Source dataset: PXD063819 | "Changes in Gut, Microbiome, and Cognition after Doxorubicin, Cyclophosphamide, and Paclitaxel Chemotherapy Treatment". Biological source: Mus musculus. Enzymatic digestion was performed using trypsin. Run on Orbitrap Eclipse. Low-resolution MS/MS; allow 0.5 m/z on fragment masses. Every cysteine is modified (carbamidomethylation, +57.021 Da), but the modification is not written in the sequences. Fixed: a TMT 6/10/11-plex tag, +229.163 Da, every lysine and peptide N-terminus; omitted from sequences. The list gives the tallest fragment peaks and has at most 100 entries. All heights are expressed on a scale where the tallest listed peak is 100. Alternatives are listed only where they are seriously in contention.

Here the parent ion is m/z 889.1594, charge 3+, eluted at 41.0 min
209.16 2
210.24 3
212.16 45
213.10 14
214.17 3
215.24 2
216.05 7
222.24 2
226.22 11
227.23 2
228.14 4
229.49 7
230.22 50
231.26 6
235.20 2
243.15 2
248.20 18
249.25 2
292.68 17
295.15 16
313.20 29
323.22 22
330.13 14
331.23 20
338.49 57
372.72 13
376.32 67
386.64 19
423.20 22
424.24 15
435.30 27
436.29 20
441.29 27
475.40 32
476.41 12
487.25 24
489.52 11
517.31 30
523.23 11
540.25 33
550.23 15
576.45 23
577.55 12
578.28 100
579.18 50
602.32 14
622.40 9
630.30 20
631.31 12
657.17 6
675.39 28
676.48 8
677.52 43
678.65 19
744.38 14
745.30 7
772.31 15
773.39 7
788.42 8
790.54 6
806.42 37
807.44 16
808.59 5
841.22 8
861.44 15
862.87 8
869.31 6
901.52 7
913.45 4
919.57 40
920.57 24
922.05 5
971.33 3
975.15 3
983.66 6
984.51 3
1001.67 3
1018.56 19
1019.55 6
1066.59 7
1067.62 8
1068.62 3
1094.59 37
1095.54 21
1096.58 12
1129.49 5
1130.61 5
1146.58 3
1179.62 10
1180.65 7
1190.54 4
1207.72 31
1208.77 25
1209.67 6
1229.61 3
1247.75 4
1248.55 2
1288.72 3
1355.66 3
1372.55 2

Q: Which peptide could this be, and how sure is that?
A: TSCPPPPQIPNTQVIETTVK [very strong, 99%]

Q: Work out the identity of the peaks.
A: 578.28 is b3; 376.32 is y1; 579.18 is b3 isotope; 677.52 is y4; 919.57 is y6; 1094.59 is b8; 806.42 is y5; 475.40 is y2; 1207.72 is b9; 675.39 is b4; 435.30 is b6(2+); 1208.77 is b9 isotope; 920.57 is y6 isotope; 576.45 is y3; 1095.54 is b8 isotope; 331.23 is b1; 678.65 is y4 isotope; 1018.56 is y7; 807.44 is y5 isotope; 772.31 is b5; 577.55 is y3 isotope; 476.41 is y2 isotope; 676.48 is b4 isotope; 788.42 is y5-H2O; 773.39 is b5 isotope; 1066.59 is a8; 901.52 is y6-H2O; 1019.55 is y7 isotope; 1247.75 is y9; 1001.67 is y7-NH3; 1248.55 is y9 isotope

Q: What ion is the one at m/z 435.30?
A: Ion: b6(2+). m/z: 435.30. Corresponds to the first 6 residues (TSCPPP), charge 2+.